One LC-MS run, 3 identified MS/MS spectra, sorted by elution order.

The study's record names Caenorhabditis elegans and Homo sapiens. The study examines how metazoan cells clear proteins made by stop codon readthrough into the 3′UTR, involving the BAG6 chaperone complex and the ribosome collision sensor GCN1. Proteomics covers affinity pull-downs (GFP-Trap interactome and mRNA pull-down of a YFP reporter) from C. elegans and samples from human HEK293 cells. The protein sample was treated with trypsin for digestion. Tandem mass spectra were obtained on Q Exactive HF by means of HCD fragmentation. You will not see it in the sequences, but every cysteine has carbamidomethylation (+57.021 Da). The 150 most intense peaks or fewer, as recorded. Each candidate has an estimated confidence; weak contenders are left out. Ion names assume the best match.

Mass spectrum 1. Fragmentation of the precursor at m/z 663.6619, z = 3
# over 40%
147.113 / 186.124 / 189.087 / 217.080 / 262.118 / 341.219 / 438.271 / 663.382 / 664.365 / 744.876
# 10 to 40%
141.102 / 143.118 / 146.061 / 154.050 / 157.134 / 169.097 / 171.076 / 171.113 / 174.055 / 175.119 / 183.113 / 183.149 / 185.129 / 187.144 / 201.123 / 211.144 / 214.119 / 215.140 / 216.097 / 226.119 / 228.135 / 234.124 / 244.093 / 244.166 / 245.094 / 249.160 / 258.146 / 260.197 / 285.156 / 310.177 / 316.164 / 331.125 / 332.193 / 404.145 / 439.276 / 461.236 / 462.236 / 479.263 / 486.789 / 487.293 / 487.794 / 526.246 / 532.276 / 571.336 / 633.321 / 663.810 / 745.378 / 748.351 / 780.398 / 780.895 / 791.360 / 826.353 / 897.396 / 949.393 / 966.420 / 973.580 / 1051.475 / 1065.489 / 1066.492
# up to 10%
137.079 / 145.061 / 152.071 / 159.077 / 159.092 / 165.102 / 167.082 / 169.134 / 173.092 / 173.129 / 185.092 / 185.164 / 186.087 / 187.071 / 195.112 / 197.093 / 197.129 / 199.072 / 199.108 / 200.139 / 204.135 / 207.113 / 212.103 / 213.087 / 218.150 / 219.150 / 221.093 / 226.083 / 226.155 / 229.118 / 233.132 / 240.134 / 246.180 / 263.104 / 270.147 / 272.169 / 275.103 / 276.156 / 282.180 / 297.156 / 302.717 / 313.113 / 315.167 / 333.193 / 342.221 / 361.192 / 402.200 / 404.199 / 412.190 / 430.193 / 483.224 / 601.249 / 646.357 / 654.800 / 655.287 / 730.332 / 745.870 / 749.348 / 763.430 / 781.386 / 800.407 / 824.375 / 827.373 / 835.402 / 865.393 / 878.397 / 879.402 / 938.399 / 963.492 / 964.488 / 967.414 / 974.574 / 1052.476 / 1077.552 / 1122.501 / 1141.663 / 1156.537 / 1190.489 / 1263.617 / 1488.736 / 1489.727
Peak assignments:
147.113  y1 +K
244.166  y2 +P
341.219  y3 +P
171.113  y3^2
438.271  y4 +P
332.193  y6^2 +PQ
963.492  y8 +HY
1077.552  y9 +N
1263.617  y10 +W
1488.736  y12 +PQ
744.876  y12^2
780.398  y13^2 +A
217.080  b2 +SE
331.125  b3 +N
430.193  b4 +V
226.155  y2-H2O
646.357  y6-NH3
199.072  b2-H2O
313.113  b3-H2O
412.190  b4-H2O
483.224  b5-H2O
654.800  b11-H2O^2
655.287  b11-NH3^2
189.087  a2
402.200  a4
285.156  internal NVA
297.156  internal APQ
601.249  internal WNHY
159.092  W immonium
342.221  y3 iso1
439.276  y4 iso1
745.378  y12^2 iso1
780.895  y13^2 iso1
964.488  y8 iso1
Proposed peptide: SENVAPQWNHYPQPPPK, 0.99
Elemental formula: C91H129N25O26
Explained intensity: 30%
Protein's organism: Caenorhabditis elegans

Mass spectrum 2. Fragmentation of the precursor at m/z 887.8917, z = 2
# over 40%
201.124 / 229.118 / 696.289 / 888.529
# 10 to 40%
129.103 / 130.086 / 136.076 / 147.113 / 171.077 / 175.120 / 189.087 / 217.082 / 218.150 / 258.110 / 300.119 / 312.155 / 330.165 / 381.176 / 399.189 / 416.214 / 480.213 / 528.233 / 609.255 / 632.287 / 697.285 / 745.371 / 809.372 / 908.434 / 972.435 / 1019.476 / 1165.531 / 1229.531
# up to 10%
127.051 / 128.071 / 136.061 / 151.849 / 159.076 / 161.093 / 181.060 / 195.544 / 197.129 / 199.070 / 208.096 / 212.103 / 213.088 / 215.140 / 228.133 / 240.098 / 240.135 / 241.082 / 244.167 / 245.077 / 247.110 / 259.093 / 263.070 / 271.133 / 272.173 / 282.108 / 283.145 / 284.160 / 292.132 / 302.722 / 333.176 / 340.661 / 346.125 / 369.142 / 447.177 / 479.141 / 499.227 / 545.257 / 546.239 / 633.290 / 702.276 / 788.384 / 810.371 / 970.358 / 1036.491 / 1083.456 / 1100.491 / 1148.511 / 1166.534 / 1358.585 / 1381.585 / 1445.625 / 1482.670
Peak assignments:
147.113  y1 +K
218.150  y2 +A
333.176  y3 +D
480.213  y4 +M(ox)
609.255  y5 +E
696.289  y6 +S
809.372  y7 +I
972.435  y8 +Y
1100.491  y9 +Q
1229.531  y10 +E
1358.585  y11 +E
1445.625  y12 +S
229.118  b2 +DL
330.165  b3 +T
546.239  b5 +SE
129.103  y1-H2O
130.086  y1-NH3
416.214  y4-CH4SO
545.257  y5-CH4SO
632.287  y6-CH4SO
745.371  y7-CH4SO
908.434  y8-CH4SO
1036.491  y9-CH4SO
1083.456  y9-NH3
1165.531  y10-CH4SO
1482.670  y13-CH4SO
312.155  b3-H2O
399.189  b4-H2O
528.233  b5-H2O
1148.511  b10-H2O
201.124  a2
161.093  internal TS-CO
171.077  internal TS-H2O
189.087  internal TS
197.129  internal LT-H2O
199.070  internal SE-H2O
215.140  internal LT
217.082  internal SE
240.098  internal EQ-H2O
241.082  internal EE-H2O
258.110  internal EQ
259.093  internal EE
263.070  internal M(ox)D
292.132  internal QY
346.125  internal SEE
479.141  internal SEM(ox)D
136.076  Y immonium
633.290  y6-CH4SO iso1
810.371  y7 iso1
1166.534  y10-CH4SO iso1
Proposed peptide: DLTSEEQYISEM(ox)DAK, 0.99
Elemental formula: C73H115N17O32S
Explained intensity: 75%
Protein's organism: Caenorhabditis elegans

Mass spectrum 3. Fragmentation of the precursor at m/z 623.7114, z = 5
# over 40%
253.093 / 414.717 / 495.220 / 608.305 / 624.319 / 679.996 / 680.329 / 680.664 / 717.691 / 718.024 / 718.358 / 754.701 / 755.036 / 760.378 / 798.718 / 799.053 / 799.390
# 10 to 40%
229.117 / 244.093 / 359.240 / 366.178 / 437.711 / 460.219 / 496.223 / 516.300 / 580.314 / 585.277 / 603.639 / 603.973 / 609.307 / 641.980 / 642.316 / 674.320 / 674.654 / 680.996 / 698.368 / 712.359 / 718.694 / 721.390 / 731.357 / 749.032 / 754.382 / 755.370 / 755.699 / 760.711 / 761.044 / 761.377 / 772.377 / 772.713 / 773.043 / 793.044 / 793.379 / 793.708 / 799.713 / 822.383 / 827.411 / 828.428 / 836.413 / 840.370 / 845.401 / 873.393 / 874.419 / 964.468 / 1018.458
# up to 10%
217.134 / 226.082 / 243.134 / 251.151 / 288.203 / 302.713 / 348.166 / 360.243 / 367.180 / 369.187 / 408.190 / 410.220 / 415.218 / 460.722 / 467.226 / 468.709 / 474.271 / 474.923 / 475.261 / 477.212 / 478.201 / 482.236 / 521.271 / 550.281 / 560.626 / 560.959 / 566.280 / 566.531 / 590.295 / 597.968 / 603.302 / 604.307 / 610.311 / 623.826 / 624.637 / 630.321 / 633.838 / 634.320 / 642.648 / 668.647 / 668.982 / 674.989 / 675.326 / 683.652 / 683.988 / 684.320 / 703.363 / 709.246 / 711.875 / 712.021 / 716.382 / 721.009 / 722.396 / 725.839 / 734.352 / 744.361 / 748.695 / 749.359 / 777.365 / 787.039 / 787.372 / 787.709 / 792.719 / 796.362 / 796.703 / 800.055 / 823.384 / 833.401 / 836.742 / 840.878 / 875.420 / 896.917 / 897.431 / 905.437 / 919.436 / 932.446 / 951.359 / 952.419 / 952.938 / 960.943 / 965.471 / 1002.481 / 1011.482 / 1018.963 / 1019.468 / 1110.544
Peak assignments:
288.203  y2 +LR
359.240  y3 +A
474.271  y4 +D
1110.544  y9
633.838  y10^2 +R
711.875  y11^2 +R
474.923  y11^3
560.626  y13^3 +QE
603.639  y14^3 +E
641.980  y15^3 +D
679.996  y16^3 +N
717.691  y17^3 +L
760.378  y18^3 +Q
798.718  y19^3 +D
253.093  b2 +DH
366.178  b3 +L
495.220  b4 +E
608.305  b5 +L
721.390  b6 +I
836.413  b7 +D
964.468  b8 +Q
919.436  b22^3
703.363  y11-NH3^2
348.166  b3-H2O
477.212  b4-H2O
590.295  b5-H2O
467.226  a4
580.314  a5
229.117  internal ID
243.134  internal LE
244.093  internal DQ
251.151  internal HL
360.243  y3 iso1
367.180  b3 iso1
475.261  y11^3 iso1
496.223  b4 iso1
560.959  y13^3 iso1
603.973  y14^3 iso1
604.307  y14^3 iso2
609.307  b5 iso1
610.311  b5 iso2
642.316  y15^3 iso1
642.648  y15^3 iso2
680.329  y16^3 iso1
680.664  y16^3 iso2
680.996  y16^3 iso3
718.024  y17^3 iso1
718.358  y17^3 iso2
718.694  y17^3 iso3
722.396  b6 iso1
760.711  y18^3 iso1
761.044  y18^3 iso2
761.377  y18^3 iso3
799.053  y19^3 iso1
799.390  y19^3 iso2
965.471  b8 iso1
Proposed peptide: DHLELIDQLNDEQERRHQEELDALR, 0.99
Elemental formula: C129H208N42O48
Explained intensity: 58%
Protein's organism: Caenorhabditis elegans